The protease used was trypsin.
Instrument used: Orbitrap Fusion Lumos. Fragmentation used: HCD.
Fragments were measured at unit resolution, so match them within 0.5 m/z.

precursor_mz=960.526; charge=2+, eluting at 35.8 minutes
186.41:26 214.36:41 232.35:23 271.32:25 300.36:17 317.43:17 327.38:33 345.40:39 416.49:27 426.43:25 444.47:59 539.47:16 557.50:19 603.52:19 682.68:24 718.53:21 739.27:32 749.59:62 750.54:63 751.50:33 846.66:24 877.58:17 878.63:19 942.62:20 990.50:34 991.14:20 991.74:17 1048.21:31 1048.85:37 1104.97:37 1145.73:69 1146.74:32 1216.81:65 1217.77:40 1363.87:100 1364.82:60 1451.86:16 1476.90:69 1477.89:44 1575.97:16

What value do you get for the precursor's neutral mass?
Multiplying (m/z − 1.00728) by 2 gives a neutral mass of 1919.037 Da.

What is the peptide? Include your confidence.
SGSLVIFAGELKDQTGAVK (prob. 99%)

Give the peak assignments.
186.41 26 n/a
214.36 41 n/a
232.35 23 b3
271.32 25 n/a
300.36 17 y3-NH3
317.43 17 y3
327.38 33 b4-H2O
345.40 39 b4
416.49 27 a5
426.43 25 b5-H2O
444.47 59 b5
539.47 16 b6-H2O
557.50 19 b6
603.52 19 y6
682.68 24 y13(2+)
718.53 21 y7
739.27 32 y14(2+)
749.59 62 n/a
750.54 63 n/a
751.50 33 n/a
846.66 24 y8
877.58 17 n/a
878.63 19 b18-H2O(2+)
942.62 20 y9-NH3
990.50 34 n/a
991.14 20 n/a
991.74 17 n/a
1048.21 31 n/a
1048.85 37 n/a
1104.97 37 n/a
1145.73 69 y11
1146.74 32 y11 M+1
1216.81 65 y12
1217.77 40 y12 M+1
1363.87 100 y13
1364.82 60 y13 M+1
1451.86 16 n/a
1476.90 69 y14
1477.89 44 y14 M+1
1575.97 16 y15

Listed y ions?
y3, y6, y7, y8, y11, y12, y13, y14 and y15.

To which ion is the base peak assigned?
The peak at m/z 1363.87 is the ion y13, which here means the last 13 residues (FAGELKDQTGAVK), charge 1+.

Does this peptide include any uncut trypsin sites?
1, on the C-terminal side of K12.

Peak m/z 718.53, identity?
m/z 718.53 is due to y7, that is, the last 7 residues (DQTGAVK), charge 1+.